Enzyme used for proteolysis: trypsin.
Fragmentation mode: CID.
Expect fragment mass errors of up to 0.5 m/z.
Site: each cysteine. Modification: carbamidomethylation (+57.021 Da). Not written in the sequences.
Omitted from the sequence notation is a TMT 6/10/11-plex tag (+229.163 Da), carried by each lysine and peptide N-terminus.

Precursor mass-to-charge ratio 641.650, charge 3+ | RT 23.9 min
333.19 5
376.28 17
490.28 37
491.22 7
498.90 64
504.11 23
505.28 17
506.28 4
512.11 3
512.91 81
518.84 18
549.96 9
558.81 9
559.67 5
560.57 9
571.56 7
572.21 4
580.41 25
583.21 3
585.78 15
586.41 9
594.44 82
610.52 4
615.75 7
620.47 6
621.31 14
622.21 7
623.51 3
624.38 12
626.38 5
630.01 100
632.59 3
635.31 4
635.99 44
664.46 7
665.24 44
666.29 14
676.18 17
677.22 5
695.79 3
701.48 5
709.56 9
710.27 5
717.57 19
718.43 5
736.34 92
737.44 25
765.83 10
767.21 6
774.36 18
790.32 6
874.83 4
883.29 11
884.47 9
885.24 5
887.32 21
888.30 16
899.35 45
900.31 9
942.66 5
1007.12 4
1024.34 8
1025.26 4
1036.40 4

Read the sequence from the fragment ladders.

The uncharged mass of the precursor at m/z 641.650 (3+) is 1921.928 Da.

y ladder from the C-terminus, baseline water + proton = 19.018:
y1 376.28: +357.26 = K(+229.16)
y2 505.28: +129.00 = E
y3 665.24: +159.96 = C(+57.02)
y4 736.34: +71.10 = A
y5 899.35: +163.01 = Y
y6 1036.40: +137.05 = H
From the last y ion to the whole peptide (MH+): 886.54 = an unresolved gap

b ladder from the N-terminus, baseline proton = 1.007:
b2 490.28: +489.27 = perhaps E + M, or F + L/I, or L/I + M(+15.99), or P + Y, after taking off the terminal +229.16 (order unknown)
b3 676.18: +185.90 = W
b5 887.32: +211.14 = perhaps N + P (order unknown)
b6 1024.34: +137.02 = H

These steps get as far as [489.27 Da]W[211.14 Da]HYACEK, leaving the gaps open.

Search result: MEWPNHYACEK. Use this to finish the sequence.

The gap of 489.27 is (tmt)-ME, calculated 489.246.
The gap of 211.14 is PN, calculated 211.096.
Total: 1921.922 Da calculated, 1921.928 Da from the precursor.

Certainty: almost certain
Peak identities:
y1 376.28
y2 505.28
y3 665.24
y4 736.34
y5 899.35
y6 1036.40
y6²⁺ 518.84
y8²⁺ 624.38
y9²⁺ 717.57
b2 490.28
b3 676.18
b5 887.32
b6 1024.34
b6²⁺ 512.91
b7²⁺ 594.44
b8²⁺ 630.01
b10²⁺ 774.36
b2 isotope 491.22
y2 isotope 506.28
y3 isotope 666.29
b3 isotope 677.22
y4 isotope 737.44
y5 isotope 900.31
b6 isotope 1025.26